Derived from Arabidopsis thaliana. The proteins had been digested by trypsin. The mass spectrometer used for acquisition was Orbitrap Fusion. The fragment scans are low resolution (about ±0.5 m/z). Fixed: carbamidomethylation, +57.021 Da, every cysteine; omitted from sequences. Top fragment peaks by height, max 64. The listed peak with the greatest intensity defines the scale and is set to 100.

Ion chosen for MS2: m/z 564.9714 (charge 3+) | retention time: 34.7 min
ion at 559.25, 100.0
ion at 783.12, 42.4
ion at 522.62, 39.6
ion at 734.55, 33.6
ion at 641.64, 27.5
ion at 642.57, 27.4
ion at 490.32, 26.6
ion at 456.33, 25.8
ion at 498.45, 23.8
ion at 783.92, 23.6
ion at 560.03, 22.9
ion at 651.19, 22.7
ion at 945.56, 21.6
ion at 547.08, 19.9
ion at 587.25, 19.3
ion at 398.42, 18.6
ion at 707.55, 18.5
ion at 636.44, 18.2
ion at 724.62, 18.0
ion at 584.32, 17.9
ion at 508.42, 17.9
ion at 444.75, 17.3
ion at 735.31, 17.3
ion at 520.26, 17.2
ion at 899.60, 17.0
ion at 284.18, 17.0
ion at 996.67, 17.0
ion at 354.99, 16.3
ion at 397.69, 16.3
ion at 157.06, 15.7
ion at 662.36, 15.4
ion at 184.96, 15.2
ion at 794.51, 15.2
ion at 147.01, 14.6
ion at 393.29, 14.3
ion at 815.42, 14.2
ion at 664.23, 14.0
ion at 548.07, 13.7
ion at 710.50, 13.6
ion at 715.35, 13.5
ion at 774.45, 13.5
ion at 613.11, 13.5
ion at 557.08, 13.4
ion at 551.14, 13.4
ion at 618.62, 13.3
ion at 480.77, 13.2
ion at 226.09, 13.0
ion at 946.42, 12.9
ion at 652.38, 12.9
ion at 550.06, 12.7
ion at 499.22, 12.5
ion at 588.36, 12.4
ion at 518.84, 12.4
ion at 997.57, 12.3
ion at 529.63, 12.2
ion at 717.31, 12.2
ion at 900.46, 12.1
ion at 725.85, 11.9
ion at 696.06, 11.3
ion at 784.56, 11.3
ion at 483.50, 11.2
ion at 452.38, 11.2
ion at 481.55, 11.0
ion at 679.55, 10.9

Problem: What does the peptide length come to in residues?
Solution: Length: 15 residues.

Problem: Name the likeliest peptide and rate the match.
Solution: KPWATISDSAKDFVK, 99%

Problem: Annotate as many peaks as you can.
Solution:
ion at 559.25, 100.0 precursor-H2O 3+
ion at 783.12, 42.4 y14 2+
ion at 522.62, 39.6 y14 3+
ion at 734.55, 33.6 y13 2+
ion at 641.64, 27.5 y12 2+
ion at 642.57, 27.4 ?
ion at 490.32, 26.6 ?
ion at 456.33, 25.8 ?
ion at 498.45, 23.8 ?
ion at 783.92, 23.6 ?
ion at 560.03, 22.9 ?
ion at 651.19, 22.7 b12 2+
ion at 945.56, 21.6 ?
ion at 547.08, 19.9 ?
ion at 587.25, 19.3 ?
ion at 398.42, 18.6 ?
ion at 707.55, 18.5 y6
ion at 636.44, 18.2 y5
ion at 724.62, 18.0 b13 2+
ion at 584.32, 17.9 ?
ion at 508.42, 17.9 y4
ion at 444.75, 17.3 ?
ion at 735.31, 17.3 ?
ion at 520.26, 17.2 ?
ion at 899.60, 17.0 b8
ion at 284.18, 17.0 ?
ion at 996.67, 17.0 y9
ion at 354.99, 16.3 ?
ion at 397.69, 16.3 ?
ion at 157.06, 15.7 ?
ion at 662.36, 15.4 ?
ion at 184.96, 15.2 ?
ion at 794.51, 15.2 y7
ion at 147.01, 14.6 ?
ion at 393.29, 14.3 ?
ion at 815.42, 14.2 ?
ion at 664.23, 14.0 ?
ion at 548.07, 13.7 ?
ion at 710.50, 13.6 ?
ion at 715.35, 13.5 ?
ion at 774.45, 13.5 ?
ion at 613.11, 13.5 ?
ion at 557.08, 13.4 ?
ion at 551.14, 13.4 ?
ion at 618.62, 13.3 ?
ion at 480.77, 13.2 ?
ion at 226.09, 13.0 ?
ion at 946.42, 12.9 ?
ion at 652.38, 12.9 ?
ion at 550.06, 12.7 ?
ion at 499.22, 12.5 ?
ion at 588.36, 12.4 ?
ion at 518.84, 12.4 ?
ion at 997.57, 12.3 y9 M+1
ion at 529.63, 12.2 b10 2+
ion at 717.31, 12.2 ?
ion at 900.46, 12.1 b8 M+1
ion at 725.85, 11.9 ?
ion at 696.06, 11.3 ?
ion at 784.56, 11.3 b7
ion at 483.50, 11.2 b4 or b13 3+
ion at 452.38, 11.2 ?
ion at 481.55, 11.0 ?
ion at 679.55, 10.9 b6-H2O

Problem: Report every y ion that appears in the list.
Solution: y4, y5, y6, y7, y9, y12, y13 and y14.